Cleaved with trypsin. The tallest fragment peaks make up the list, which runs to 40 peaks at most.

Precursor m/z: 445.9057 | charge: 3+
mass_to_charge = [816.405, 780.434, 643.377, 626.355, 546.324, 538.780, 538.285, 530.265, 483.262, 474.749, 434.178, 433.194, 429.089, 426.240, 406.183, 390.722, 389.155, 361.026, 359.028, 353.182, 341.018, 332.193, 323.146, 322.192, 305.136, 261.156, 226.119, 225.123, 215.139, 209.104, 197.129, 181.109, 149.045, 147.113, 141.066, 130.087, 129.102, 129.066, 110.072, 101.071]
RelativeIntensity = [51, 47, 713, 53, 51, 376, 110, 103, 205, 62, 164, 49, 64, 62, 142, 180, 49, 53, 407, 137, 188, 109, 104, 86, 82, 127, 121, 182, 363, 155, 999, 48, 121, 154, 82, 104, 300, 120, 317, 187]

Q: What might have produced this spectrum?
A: ELQNAHPTLANK (confidence 0.99)

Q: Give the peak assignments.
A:
immonium Q	101.07
immonium H	110.07
y1-H2O	129.10
y1-NH3	130.09
y1	147.11
internal AH-CO	181.11
internal AH	209.10
a2	215.14
b2-H2O	225.12
y2	261.16
y6++	322.19
internal NAH	323.15
y3	332.19
b3-H2O	353.18
y7++	390.72
y8++	426.24
y9-NH3++	474.75
y9++	483.26
b10++	538.29
y10-NH3++	538.78
y5	546.32
y6-NH3	626.36
y6	643.38
y7	780.43

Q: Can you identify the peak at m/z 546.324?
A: Assignment for m/z 546.324: y5, i.e. the last 5 residues (TLANK), charge 1+.